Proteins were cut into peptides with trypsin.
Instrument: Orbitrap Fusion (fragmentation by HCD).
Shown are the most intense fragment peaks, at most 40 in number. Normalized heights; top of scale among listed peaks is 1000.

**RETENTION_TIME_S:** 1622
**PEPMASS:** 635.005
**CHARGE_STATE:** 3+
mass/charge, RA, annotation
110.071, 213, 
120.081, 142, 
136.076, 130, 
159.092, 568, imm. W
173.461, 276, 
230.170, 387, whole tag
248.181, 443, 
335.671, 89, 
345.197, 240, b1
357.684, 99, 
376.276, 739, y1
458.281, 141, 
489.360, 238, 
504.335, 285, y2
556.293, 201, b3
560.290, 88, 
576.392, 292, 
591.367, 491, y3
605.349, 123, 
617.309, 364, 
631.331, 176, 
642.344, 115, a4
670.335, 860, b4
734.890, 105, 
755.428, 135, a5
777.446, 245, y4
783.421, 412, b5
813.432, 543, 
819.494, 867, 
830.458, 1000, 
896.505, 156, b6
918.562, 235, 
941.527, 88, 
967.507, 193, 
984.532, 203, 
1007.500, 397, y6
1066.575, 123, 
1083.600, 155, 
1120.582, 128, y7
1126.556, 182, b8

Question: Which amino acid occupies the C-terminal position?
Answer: Residue: lysine (K).

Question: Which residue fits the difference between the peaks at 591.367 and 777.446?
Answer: Gap of 186.079 observed, consistent with residue mass 186.079 for tryptophan (W).

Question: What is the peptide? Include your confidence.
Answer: [TMT6plex]-DPNNLLN[Deamidated]DWSQK[TMT6plex]
Probability correct: 0.98

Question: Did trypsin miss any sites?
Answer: There are none.

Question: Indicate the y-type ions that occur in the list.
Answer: y1, y2, y3, y4, y6 and y7.

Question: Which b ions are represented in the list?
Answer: b1, b3, b4, b5, b6 and b8.

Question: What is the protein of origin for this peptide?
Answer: 26S proteasome non-ATPase regulatory subunit 12 (PSMD12, O00232), residues 420 to 431.